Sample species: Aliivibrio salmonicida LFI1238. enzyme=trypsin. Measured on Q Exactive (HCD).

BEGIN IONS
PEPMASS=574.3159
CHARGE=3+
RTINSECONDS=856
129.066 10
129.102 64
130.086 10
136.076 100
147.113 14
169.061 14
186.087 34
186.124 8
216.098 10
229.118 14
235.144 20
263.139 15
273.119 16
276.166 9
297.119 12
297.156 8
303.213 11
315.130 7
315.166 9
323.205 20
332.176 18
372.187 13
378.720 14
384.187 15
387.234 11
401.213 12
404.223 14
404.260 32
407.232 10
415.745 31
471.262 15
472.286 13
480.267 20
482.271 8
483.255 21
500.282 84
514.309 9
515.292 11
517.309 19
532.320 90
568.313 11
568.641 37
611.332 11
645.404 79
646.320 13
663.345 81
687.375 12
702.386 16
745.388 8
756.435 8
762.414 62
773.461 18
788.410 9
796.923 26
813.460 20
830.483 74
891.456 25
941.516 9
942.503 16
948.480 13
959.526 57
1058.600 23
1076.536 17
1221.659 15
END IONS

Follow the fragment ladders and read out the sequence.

At charge 3+, a precursor m/z of 574.3159 gives a neutral mass of 1719.926 Da.

From a start of water plus a proton (19.018), the y ions read from the C-terminal end:
y1 147.113: +128.095 = K
y2 303.213: +156.100 = R
y3 404.260: +101.047 = T
y4 532.320: +128.060 = Q
y5 645.404: +113.084 = L/I
y6 773.461: +128.057 = Q
y7 830.483: +57.022 = G
y8 959.526: +129.043 = E
y9 1058.600: +99.074 = V
y10 1221.659: +163.059 = Y
Gap between the last y ion and the whole peptide (MH+): 499.27 = an unread stretch

From a start of one proton (1.007), the b ions read from the N-terminal end:
b2 186.124: +185.117 = a mass that would fit G + K
b4 401.213: +215.089 = a mass that would fit N + T, or Q + S
b5 500.282: +99.069 = V
b6 663.345: +163.063 = Y
b7 762.414: +99.069 = V
b8 891.456: +129.042 = E
b9 948.480: +57.024 = G
b10 1076.536: +128.056 = Q

So far the sequence reads <gap 185.117><gap 215.089>VYVEGQLQTRK, with masses in place of the unread parts. Read L as L or I.

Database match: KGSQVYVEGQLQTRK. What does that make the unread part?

The gap of 185.117 is KG, calculated 185.116.
The gap of 215.089 is SQ, calculated 215.091.
The peptide's calculated mass is 1719.927 Da.

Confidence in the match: firm, 99%
Assignments: 129.102 -> y1-18 | 130.086 -> y1-17 | 136.076 -> imm(Y) | 147.113 -> y1 | 186.087 -> internal GQ | 186.124 -> b2 | 216.098 -> internal SQ | 229.118 -> internal VE | 235.144 -> internal VY-28 | 263.139 -> internal VY | 273.119 -> internal GSQ | 297.119 -> internal EGQ-18 | 297.156 -> internal SQV-18 | 303.213 -> y2 | 315.130 -> internal EGQ | 315.166 -> internal SQV | 323.205 -> y5^2 | 332.176 -> b6^2 | 372.187 -> internal GSQV | 378.720 -> y6-17^2 | 384.187 -> b4-17 | 387.234 -> y6^2 | 401.213 -> b4 | 404.260 -> y3 | 407.232 -> y7-17^2 | 415.745 -> y7^2 | 471.262 -> y8-18^2 | 472.286 -> a5 | 480.267 -> y8^2 | 482.271 -> b5-18 | 483.255 -> b5-17 | 500.282 -> b5 | 514.309 -> y4-18 | 515.292 -> y4-17 | 532.320 -> y4 | 568.313 -> precursor-18^3 | 568.641 -> precursor-17^3 | 611.332 -> y10^2 | 645.404 -> y5 | 646.320 -> b6-17 | 663.345 -> b6 | 745.388 -> b7-17 | 756.435 -> y6-17 | 762.414 -> b7 | 773.461 -> y6 | 788.410 -> y14-17^2 | 796.923 -> y14^2 | 813.460 -> y7-17 | 830.483 -> y7 | 891.456 -> b8 | 941.516 -> y8-18 | 942.503 -> y8-17 | 948.480 -> b9 | 959.526 -> y8 | 1058.600 -> y9 | 1076.536 -> b10 | 1221.659 -> y10